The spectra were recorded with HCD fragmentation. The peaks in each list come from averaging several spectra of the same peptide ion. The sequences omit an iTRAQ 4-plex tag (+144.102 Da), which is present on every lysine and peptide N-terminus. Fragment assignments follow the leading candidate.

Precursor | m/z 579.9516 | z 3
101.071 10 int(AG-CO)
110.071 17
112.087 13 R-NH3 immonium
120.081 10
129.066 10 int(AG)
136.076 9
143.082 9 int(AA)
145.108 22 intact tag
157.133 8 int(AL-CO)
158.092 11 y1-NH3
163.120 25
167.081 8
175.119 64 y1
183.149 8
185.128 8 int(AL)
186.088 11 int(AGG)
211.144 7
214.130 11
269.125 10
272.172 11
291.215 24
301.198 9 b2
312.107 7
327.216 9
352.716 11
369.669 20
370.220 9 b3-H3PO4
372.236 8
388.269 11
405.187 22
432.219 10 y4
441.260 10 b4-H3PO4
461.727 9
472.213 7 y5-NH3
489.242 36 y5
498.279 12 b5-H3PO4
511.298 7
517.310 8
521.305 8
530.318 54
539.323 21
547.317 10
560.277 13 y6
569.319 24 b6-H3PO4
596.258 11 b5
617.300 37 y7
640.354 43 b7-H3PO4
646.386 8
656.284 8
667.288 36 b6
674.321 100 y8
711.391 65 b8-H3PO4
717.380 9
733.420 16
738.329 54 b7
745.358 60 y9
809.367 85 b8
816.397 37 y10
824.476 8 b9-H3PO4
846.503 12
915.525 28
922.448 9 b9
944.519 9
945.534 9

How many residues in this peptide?
Residues: 19.

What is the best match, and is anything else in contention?
VGS(ph)AGAAALAAGGAGGAER
Confidence in the match: near certain

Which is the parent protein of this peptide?
Cytoplasmic dynein 2 intermediate chain 2 (Dync2i2, Q5U4F6), residues 13 to 31.